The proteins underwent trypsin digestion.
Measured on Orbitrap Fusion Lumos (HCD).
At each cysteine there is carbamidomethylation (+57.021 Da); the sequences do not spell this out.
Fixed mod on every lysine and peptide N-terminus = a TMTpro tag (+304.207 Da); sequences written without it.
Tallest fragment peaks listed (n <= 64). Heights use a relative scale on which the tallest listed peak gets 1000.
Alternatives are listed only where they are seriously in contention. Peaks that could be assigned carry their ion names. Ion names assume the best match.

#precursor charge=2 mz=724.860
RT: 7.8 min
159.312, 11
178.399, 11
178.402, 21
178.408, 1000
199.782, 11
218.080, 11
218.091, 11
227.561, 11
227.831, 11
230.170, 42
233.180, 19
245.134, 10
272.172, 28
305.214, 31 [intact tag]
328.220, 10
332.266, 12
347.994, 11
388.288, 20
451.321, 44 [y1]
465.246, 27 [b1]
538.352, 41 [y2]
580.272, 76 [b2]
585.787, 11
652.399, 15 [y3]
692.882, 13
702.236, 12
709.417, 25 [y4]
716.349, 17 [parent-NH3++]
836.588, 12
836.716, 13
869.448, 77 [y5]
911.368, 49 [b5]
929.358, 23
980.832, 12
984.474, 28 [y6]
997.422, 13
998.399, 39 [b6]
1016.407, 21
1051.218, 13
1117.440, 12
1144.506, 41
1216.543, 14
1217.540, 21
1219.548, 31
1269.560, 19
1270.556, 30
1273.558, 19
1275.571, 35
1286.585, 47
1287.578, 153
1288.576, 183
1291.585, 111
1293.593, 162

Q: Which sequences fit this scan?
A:
* CDCGNSK 0.99

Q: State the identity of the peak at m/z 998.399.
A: The peak at m/z 998.399 belongs to b6, i.e. the first 6 residues (CDCGNS), charge 1+.

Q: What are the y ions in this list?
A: y1, y2, y3, y4, y5 and y6.

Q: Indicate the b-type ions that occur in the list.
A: b1, b2, b5 and b6.

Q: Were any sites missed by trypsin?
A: Zero.